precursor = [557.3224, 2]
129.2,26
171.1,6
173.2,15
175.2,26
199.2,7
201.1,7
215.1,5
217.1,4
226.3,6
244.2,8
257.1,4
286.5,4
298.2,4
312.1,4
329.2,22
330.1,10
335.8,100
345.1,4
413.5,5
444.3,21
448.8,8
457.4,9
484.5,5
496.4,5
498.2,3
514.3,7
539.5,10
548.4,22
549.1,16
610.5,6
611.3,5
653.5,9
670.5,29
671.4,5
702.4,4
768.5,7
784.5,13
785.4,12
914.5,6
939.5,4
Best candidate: SIKDPELRR - almost certain
Calculated monoisotopic mass: 1112.6302 Da; Precursor error: +0.0 ppm; Explained intensity: 65%; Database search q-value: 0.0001; Taxon: Mycolicibacterium smegmatis; Observed mass: 1112.630 Da; Order not shown by the fragments: S1-I2, P5-R8
Fragment ions:
173.2  a2
175.2  y1
201.1  b2
312.1  b3-NH3
329.2  b3
335.8  y5^2+ or b6^2+
444.3  y3 or b4
457.4  y7^2+
548.4  parent-H2O^2+
549.1  parent-NH3^2+
653.5  y5-NH3 or b6-NH3
670.5  y5
671.4  y5 iso1
768.5  y6-NH3
785.4  y6
939.5  b8

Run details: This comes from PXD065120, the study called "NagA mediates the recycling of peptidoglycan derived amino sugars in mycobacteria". The sample is from Mycolicibacterium smegmatis. Conditions of this sample: material: whole cells; medium: Middlebrook 7H9; time: mid-exponential phase (OD600 0.8); genotype: wild type. The enzyme used for digestion was trypsin. Run on Orbitrap Fusion. Fragments were measured at unit resolution, so match them within 0.5 m/z.